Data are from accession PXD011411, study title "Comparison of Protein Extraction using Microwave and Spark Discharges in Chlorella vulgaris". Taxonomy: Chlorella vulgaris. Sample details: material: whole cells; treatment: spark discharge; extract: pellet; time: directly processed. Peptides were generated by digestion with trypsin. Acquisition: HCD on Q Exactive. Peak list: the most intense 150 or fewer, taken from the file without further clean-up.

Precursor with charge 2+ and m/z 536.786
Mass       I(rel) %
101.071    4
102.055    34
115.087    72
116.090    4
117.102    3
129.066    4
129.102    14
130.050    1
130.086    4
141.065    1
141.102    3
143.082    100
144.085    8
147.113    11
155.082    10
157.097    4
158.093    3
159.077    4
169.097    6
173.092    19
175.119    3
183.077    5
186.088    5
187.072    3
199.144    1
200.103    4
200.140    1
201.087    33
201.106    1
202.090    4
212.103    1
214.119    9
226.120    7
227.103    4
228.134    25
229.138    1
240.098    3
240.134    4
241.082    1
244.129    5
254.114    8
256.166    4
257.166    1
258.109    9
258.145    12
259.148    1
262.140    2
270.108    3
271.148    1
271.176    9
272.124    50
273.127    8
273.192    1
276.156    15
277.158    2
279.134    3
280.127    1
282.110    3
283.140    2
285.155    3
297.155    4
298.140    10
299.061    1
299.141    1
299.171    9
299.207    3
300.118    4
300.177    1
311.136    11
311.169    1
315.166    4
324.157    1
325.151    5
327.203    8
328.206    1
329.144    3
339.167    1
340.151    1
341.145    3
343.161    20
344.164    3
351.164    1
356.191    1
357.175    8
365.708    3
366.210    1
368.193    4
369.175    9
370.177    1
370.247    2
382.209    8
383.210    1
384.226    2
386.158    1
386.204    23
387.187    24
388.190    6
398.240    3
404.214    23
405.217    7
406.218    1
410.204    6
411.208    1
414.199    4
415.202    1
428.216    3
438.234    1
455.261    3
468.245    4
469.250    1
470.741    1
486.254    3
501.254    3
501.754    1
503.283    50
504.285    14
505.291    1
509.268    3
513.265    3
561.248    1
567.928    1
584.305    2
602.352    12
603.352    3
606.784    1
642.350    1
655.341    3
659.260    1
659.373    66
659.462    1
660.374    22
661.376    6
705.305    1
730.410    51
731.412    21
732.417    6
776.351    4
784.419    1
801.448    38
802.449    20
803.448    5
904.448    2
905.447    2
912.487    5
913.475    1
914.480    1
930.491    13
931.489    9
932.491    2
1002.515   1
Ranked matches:
1. AAEAAGVVQEK [99%]
PTMs: none
Molecular formula: C45H77N13O17
Theoretical neutral mass: 1071.5560 Da
Explained intensity: 82%
Peaks accounted for: 147.113 [y1], 276.156 [y2], 404.214 [y3], 503.283 [y4], 602.352 [y5], 659.373 [y6], 730.410 [y7], 365.708 [y7^2], 801.448 [y8], 930.491 [y9], 143.082 [b2], 272.124 [b3], 343.161 [b4], 414.199 [b5], 129.102 [y1-H2O], 130.086 [y1-NH3], 258.145 [y2-H2O], 386.204 [y3-H2O], 387.187 [y3-NH3], 486.254 [y4-NH3], 642.350 [y6-NH3], 784.419 [y8-NH3], 912.487 [y9-H2O], 254.114 [b3-H2O], 325.151 [b4-H2O], 115.087 [a2], 244.129 [a3], 315.166 [a4], 129.066 [internal AG], 157.097 [internal GV], 173.092 [internal AE-CO], 183.077 [internal AE-H2O], 199.144 [internal VV], 200.103 [internal AAG], 200.140 [internal VQ-CO], 201.087 [internal AE], 228.134 [internal VQ], 240.098 [internal QE-H2O], 256.166 [internal GVV], 258.109 [internal QE], 299.171 [internal AAGV], 327.203 [internal VVQ], 329.144 [internal EAAG], 339.167 [internal VQE-H2O], 357.175 [internal VQE], 384.226 [internal GVVQ], 101.071 [Imm-Q], 102.055 [Imm-E], 116.090 [a2 M+1], 144.085 [b2 M+1], 201.106 [internal AAG M+1], 202.090 [internal AE M+1], 229.138 [internal VQ M+1], 257.166 [internal GVV M+1], 259.148 [y2-H2O M+1], 273.127 [b3 M+1], 277.158 [y2 M+1], 300.177 [internal AAGV M+1], 328.206 [internal VVQ M+1], 344.164 [b4 M+1], 366.210 [y7^2 M+1], 388.190 [y3-NH3 M+1], 405.217 [y3 M+1], 406.218 [y3 M+2], 415.202 [b5 M+1], 504.285 [y4 M+1], 505.291 [y4 M+2], 603.352 [y5 M+1], 660.374 [y6 M+1], 661.376 [y6 M+2], 731.412 [y7 M+1], 732.417 [y7 M+2], 802.449 [y8 M+1], 803.448 [y8 M+2], 931.489 [y9 M+1], 932.491 [y9 M+2]